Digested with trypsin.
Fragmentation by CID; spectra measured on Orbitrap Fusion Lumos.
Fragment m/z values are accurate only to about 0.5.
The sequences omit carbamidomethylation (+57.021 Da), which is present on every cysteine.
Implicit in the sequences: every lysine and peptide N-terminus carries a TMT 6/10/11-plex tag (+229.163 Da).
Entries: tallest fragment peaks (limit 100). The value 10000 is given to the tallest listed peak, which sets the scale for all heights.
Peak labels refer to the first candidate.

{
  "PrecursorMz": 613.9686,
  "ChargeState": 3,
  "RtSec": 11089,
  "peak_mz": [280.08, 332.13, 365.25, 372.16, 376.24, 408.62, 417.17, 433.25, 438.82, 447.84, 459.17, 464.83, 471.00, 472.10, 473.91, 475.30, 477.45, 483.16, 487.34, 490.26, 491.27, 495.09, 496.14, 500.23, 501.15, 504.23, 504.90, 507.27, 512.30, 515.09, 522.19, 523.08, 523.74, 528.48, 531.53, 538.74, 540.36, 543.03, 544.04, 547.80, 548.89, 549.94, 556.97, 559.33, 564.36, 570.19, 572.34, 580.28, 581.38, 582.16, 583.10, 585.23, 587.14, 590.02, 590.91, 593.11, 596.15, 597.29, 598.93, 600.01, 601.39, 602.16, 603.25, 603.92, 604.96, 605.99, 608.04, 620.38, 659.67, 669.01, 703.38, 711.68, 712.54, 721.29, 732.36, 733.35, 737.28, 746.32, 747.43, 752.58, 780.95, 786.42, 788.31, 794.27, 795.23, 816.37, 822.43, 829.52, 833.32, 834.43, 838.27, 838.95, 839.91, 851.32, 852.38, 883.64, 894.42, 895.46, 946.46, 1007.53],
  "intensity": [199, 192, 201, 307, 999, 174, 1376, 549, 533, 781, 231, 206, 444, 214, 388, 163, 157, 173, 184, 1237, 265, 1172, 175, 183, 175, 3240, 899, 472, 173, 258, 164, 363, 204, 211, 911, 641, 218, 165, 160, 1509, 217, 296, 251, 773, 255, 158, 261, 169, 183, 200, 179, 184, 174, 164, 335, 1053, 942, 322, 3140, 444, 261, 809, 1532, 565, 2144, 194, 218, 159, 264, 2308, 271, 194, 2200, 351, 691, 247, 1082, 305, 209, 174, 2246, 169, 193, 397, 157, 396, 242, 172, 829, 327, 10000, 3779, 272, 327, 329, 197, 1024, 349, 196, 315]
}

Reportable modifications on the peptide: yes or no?
No modification to report.

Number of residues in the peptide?
Length: 14 residues.

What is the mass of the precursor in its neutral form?
Result 1838.884 Da; calc: (m/z − 1.00728) × 3.

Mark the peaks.
y3 +HNF (417.17), y4 +S (504.23), y6 +EL (746.32), y7 +S (833.32), y8²⁺ +I (473.91), y13²⁺ (732.36), b6 (894.42), b7 +I (1007.53), b8²⁺ +S (547.80), b10²⁺ +EL (669.01), b11²⁺ +S (712.54), b12²⁺ +H (780.95), b13²⁺ +N (838.27), b3-H2O (559.33), b9-H2O²⁺ (603.25), y7+i (834.43), b6+i (895.46)

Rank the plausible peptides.
FAESTEISELSHNF
Reliability: 99%